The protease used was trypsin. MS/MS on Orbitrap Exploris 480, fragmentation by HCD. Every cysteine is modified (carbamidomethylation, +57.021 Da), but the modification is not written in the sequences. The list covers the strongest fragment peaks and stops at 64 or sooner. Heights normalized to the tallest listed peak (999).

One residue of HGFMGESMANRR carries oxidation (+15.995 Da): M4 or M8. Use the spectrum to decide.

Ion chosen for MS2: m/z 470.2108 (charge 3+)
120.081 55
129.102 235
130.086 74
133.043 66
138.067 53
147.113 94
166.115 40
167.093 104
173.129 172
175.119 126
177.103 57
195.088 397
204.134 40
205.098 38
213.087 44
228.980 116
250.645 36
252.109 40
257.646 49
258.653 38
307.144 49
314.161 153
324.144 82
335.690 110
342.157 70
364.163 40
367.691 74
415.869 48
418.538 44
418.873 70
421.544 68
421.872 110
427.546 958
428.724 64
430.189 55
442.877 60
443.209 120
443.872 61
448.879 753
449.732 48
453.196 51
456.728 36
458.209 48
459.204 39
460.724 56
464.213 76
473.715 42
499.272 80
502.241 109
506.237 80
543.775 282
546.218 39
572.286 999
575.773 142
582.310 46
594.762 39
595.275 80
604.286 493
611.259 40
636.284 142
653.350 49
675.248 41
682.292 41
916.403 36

It is on M4, making the peptide HGFM(+15.99)GESMANRR. What is seen for y6^2 at 367.691, y8^2 at 460.724 and b6 at 675.248 fits M4 and does not fit M8.

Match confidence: confident
Assigned peaks: 120.081 = Imm-F | 166.115 = y2^2 | 167.093 = a2 | 175.119 = y1 | 195.088 = b2 | 258.653 = y4^2 | 314.161 = a3 | 324.144 = b3-18 | 342.157 = b3 | 367.691 = y6^2 | 448.879 = prec-64^3 | 460.724 = y8^2 | 464.213 = prec-18^3 | 499.272 = y4-17 | 546.218 = b5 | 604.286 = y11-64^2 | 611.259 = b6-64 | 636.284 = y11^2 | 675.248 = b6